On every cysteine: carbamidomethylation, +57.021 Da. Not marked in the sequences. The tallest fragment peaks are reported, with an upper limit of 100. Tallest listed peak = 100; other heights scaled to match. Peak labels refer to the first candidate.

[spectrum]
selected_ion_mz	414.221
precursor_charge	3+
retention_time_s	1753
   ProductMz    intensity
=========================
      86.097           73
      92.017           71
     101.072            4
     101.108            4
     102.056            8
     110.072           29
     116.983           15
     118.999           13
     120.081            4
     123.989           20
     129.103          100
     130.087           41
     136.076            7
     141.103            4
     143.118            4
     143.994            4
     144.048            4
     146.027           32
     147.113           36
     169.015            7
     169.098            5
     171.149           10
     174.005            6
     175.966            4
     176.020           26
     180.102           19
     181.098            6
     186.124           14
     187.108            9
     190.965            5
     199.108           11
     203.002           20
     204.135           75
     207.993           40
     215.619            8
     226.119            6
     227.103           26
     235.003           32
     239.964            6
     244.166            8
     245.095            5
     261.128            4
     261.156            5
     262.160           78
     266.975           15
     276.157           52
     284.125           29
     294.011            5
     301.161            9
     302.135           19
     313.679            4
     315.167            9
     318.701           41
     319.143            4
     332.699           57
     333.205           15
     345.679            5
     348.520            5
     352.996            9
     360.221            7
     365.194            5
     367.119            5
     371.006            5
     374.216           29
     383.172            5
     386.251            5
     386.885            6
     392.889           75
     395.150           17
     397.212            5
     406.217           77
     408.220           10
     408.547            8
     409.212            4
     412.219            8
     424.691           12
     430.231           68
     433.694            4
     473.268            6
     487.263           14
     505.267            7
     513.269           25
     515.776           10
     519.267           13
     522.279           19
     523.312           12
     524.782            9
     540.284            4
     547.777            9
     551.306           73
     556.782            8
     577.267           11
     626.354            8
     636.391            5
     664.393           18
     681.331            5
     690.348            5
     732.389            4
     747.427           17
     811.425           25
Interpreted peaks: 86.097 L/I immonium | 101.108 K immonium | 102.056 E immonium | 110.072 H immonium | 129.103 y1-H2O+ | 130.087 y1-NH3+ | 147.113 y1+ | 186.124 y2-H2O+ | 187.108 y2-NH3+ | 204.135 y2+ | 215.619 y4++ | 276.157 b5++ | 284.125 internal-PEG | 301.161 b3+ | 313.679 y6-CH4SO++ | 315.167 y3-H2O+ | 332.699 b6++ | 345.679 y6++ | 392.889 precursor-CH4SO+++ | 406.217 b7++ | 408.220 precursor-H2O+++ | 408.547 precursor-NH3+++ | 412.219 y4-H2O+ | 430.231 y4+ | 513.269 y5-CH4SO+ | 519.267 b9++ | 523.312 a5+ | 540.284 y9-NH3++ | 547.777 b10++ | 551.306 b5+ | 577.267 y5+ | 626.354 y6-CH4SO+ | 636.391 a6+ | 664.393 b6+ | 690.348 y6+ | 747.427 b7-CH4SO+ | 811.425 b7+
Assignment: GSRLHLM(ox)PEGK (confidence 99%)
Formula: C52H89N17O16S | Theoretical neutral mass: 1239.6394 Da | Explained intensity: 56% | Backbone bonds with an ion: 6 of 10 | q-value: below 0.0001 | Neutral mass: 1239.641 Da

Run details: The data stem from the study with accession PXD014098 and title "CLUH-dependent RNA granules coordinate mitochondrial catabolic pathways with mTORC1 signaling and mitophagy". Organism: Mus musculus. The sample: material: primary hepatocytes; genotype: liver-specific Cluh knockout. Protease for the digest: trypsin. Setup: Q Exactive, HCD.